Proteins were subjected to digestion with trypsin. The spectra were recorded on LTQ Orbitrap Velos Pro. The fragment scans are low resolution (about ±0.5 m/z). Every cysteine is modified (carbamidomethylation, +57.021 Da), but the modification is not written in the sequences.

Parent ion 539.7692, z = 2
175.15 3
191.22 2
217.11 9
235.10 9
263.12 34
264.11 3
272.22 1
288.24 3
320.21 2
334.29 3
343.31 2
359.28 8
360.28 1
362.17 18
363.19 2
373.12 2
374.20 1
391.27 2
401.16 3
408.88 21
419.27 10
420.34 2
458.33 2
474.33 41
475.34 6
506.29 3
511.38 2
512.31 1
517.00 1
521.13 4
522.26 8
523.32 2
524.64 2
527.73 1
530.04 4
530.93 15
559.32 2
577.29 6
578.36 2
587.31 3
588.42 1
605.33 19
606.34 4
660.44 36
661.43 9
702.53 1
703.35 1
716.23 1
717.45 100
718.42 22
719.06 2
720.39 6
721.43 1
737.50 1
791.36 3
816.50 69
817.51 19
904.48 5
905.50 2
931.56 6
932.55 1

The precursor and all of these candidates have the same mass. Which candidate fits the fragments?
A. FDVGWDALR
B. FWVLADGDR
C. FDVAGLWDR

Candidate A: FDVGWDALR. Matches (b and y ions) = 16 for A, 5 for B and 9 for C.

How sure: confident, 99%
Explained peaks:
717.45  y6
816.50  y7
474.33  y4
660.44  y5
263.12  b2
718.42  y6 iso1
408.88  y7(2+)
605.33  b5
817.51  y7 iso1
362.17  b3
530.93  parent-H2O(2+)
419.27  b4
661.43  y5 iso1
235.10  a2
359.28  y3
931.56  y8
475.34  y4 iso1
577.29  a5
720.39  b6
904.48  b8
606.34  b5 iso1
288.24  y2
587.31  b5-H2O
791.36  b7
334.29  a3
175.15  y1
401.16  b4-H2O
391.27  a4
905.50  b8 iso1
363.19  b3 iso1
420.34  b4 iso1
932.55  y8 iso1
721.43  b6 iso1
588.42  b5-H2O iso1
360.28  y3 iso1